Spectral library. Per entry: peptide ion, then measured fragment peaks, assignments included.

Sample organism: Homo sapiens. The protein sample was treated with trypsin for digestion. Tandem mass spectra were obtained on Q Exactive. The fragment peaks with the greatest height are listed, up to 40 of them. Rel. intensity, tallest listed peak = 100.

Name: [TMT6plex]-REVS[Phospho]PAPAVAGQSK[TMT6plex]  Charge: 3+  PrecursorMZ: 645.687
m=110.071 h=23,
m=141.102 h=22 (internal PA-CO),
m=169.097 h=48 (internal PA),
m=230.170 h=54 (whole tag),
m=244.163 h=33,
m=258.160 h=34 (b2²⁺),
m=268.165 h=17 (internal PAV),
m=293.696 h=17,
m=307.694 h=13 (b3²⁺),
m=342.205 h=100 (b4-H3PO4²⁺),
m=342.733 h=14,
m=368.220 h=15,
m=368.737 h=16,
m=376.275 h=27 (y1),
m=376.733 h=23,
m=386.271 h=11 (b1),
m=390.731 h=41 (b5-H3PO4²⁺),
m=412.252 h=48,
m=426.249 h=28 (b6-H3PO4²⁺),
m=452.781 h=11,
m=461.240 h=17,
m=463.306 h=55 (y2),
m=474.775 h=25 (b7-H3PO4²⁺),
m=475.239 h=12 (b6²⁺),
m=496.297 h=19,
m=510.294 h=48 (b8-H3PO4²⁺),
m=519.299 h=15,
m=545.832 h=11,
m=559.828 h=10 (b9-H3PO4²⁺),
m=591.365 h=12 (y3),
m=648.386 h=59 (y4),
m=666.376 h=12,
m=683.401 h=41 (b4-H3PO4),
m=719.422 h=70 (y5),
m=818.490 h=19 (y6),
m=823.496 h=31,
m=851.491 h=23 (b6-H3PO4),
m=889.528 h=10 (y7),
m=986.580 h=23 (y8),
m=991.586 h=13
Confidence: 99%

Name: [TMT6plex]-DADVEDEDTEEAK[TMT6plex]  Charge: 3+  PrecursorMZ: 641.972
m=110.071 h=33,
m=120.080 h=4,
m=136.075 h=4,
m=155.081 h=4,
m=158.092 h=4,
m=175.118 h=12,
m=181.060 h=7,
m=199.071 h=11 (internal DT-H2O),
m=203.102 h=4 (internal TE-CO),
m=213.087 h=4 (internal TE-H2O),
m=217.081 h=12 (internal DT),
m=227.066 h=13 (internal ED-H2O),
m=230.170 h=37 (whole tag),
m=231.097 h=6 (internal TE),
m=241.081 h=5,
m=245.076 h=16 (internal ED),
m=248.180 h=5,
m=273.212 h=4,
m=310.102 h=4,
m=328.112 h=5,
m=345.196 h=16 (b1),
m=376.275 h=48 (y1),
m=386.260 h=4,
m=388.238 h=5 (a2),
m=416.233 h=10 (b2),
m=447.312 h=47 (y2),
m=531.260 h=100 (b3),
m=558.343 h=8 (y3-H2O),
m=576.353 h=26 (y3),
m=602.291 h=5,
m=602.338 h=5,
m=630.328 h=33 (b4),
m=687.386 h=5 (y4-H2O),
m=705.396 h=9 (y4),
m=731.374 h=5 (a5),
m=759.370 h=23 (b5),
m=806.443 h=4 (y5),
m=874.396 h=37 (b6),
m=1003.440 h=4 (b7),
m=1118.461 h=8 (b8)
Confidence: 99%

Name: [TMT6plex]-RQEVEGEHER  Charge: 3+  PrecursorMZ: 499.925
m=110.071 h=100 (imm H),
m=112.050 h=19,
m=112.086 h=24 (imm R-NH3),
m=115.086 h=8,
m=116.070 h=18,
m=136.061 h=21,
m=140.081 h=10,
m=152.056 h=29,
m=157.108 h=8 (y1-H2O),
m=158.092 h=24 (y1-NH3),
m=175.119 h=85 (y1),
m=230.170 h=20 (whole tag),
m=243.671 h=8,
m=249.098 h=10 (internal EH-H2O),
m=255.144 h=8,
m=267.108 h=12 (internal EH),
m=304.160 h=9 (y2),
m=308.191 h=31,
m=322.189 h=22 (b3²⁺),
m=331.217 h=8,
m=341.248 h=8,
m=344.248 h=9,
m=369.244 h=12,
m=386.270 h=8 (b1),
m=422.246 h=7,
m=424.193 h=8 (y3-NH3),
m=436.245 h=13 (b5²⁺),
m=441.220 h=16 (y3),
m=464.756 h=13 (b6²⁺),
m=497.303 h=22 (b2-NH3),
m=515.280 h=26,
m=529.277 h=33 (b7²⁺),
m=626.344 h=36 (b3-NH3),
m=627.281 h=27 (y5),
m=628.362 h=8,
m=672.325 h=9,
m=756.325 h=20 (y6),
m=855.393 h=9 (y7),
m=1029.552 h=15 (a7),
m=1057.544 h=11 (b7)
Confidence: 99%

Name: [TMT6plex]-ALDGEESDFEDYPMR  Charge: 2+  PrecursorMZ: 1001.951
m=112.086 h=9 (imm R-NH3),
m=120.080 h=18 (imm F),
m=136.075 h=25 (imm Y),
m=158.092 h=11 (y1-NH3),
m=171.422 h=9,
m=175.118 h=32 (y1),
m=186.152 h=9,
m=194.550 h=9,
m=201.105 h=10,
m=230.169 h=73 (whole tag),
m=273.212 h=16 (a1),
m=289.132 h=12 (y2-NH3),
m=301.206 h=24 (b1),
m=386.185 h=30 (y3-NH3),
m=403.211 h=12 (y3),
m=414.291 h=17 (b2),
m=445.738 h=11,
m=460.852 h=9,
m=461.391 h=11,
m=480.272 h=9,
m=529.316 h=40 (b3),
m=549.244 h=10 (y4-NH3),
m=566.274 h=100 (y4),
m=571.497 h=9,
m=658.179 h=9,
m=679.353 h=9,
m=691.810 h=10,
m=694.630 h=10,
m=700.396 h=11,
m=708.202 h=9,
m=715.376 h=16 (b5),
m=764.078 h=9,
m=866.149 h=10,
m=885.200 h=10,
m=957.413 h=23 (y7),
m=1046.478 h=15 (b8),
m=1177.929 h=10,
m=1437.619 h=14 (b11),
m=1454.015 h=10,
m=1474.562 h=15 (y12)
Confidence: 99%